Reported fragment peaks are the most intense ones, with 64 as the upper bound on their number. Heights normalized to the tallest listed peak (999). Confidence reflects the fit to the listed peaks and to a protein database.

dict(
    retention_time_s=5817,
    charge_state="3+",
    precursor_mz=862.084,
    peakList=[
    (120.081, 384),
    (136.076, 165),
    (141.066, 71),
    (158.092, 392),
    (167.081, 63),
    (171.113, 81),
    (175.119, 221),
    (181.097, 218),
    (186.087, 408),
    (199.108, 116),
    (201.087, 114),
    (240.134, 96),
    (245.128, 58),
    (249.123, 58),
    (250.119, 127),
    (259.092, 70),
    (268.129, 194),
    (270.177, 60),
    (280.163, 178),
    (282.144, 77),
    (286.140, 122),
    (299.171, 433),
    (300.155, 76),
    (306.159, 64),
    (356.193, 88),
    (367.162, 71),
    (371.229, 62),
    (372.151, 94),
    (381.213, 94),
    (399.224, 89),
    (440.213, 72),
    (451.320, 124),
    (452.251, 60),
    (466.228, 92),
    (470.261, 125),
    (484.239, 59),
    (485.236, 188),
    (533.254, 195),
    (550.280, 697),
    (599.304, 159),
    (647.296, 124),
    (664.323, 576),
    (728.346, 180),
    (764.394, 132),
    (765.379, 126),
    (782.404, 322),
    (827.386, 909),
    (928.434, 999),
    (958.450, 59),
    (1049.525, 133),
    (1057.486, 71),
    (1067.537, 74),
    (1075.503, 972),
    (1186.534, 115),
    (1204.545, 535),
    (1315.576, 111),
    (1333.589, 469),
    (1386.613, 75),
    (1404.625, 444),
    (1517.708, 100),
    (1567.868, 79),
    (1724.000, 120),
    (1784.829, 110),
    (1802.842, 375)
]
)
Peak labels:
y1 +R: 175.12
y2 +M: 306.16
y4 +PF: 550.28
y5 +N: 664.32
y6 +Y: 827.39
y7 +T: 928.43
y8 +F: 1075.50
y9 +E: 1204.55
y10 +E: 1333.59
y11 +A: 1404.63
y12 +L: 1517.71
y15 +PST: 1802.84
b2 +NA: 186.09
b3 +I: 299.17
b4 +G: 356.19
b5 +E: 485.24
b8 +PTV: 782.40
b11 +PST: 1067.54
y4-NH3: 533.25
y5-NH3: 647.30
y8-H2O: 1057.49
y9-H2O: 1186.53
y10-H2O: 1315.58
y11-H2O: 1386.61
y15-H2O: 1784.83
b3-NH3: 282.14
b8-H2O: 764.39
b8-NH3: 765.38
b11-H2O: 1049.53
a2: 158.09
int(IG): 171.11
int(PT-H2O): 181.10
int(PT): 199.11
int(AE): 201.09
int(PF): 245.13
int(FT): 249.12
int(EE): 259.09
int(PST-H2O): 268.13
int(PST): 286.14
int(IGE): 300.16
int(PSTL): 399.22
int(PSTLA): 470.26
int(PSTLAE): 599.30
imm F: 120.08
imm Y: 136.08
Proposed sequence: NAIGEPTVPSTLAEEFTYNPFMR
Assignment confidence: 99%
Alternatives: none close
PTMs: none; Calculated mass: 2583.2315 Da; Intensity explained: 87%; Bonds covered: 16 of 22; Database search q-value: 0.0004; Source protein: Hydroxyacylglutathione hydrolase, mitochondrial (Hagh, O35952); Residues: 253-275; Order not fixed by the main ion series: N1-A2, P6-V8, P9-T11, P20-F21

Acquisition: Derived from Rattus norvegicus. The proteins underwent trypsin digestion. These spectra were measured on Q Exactive HF.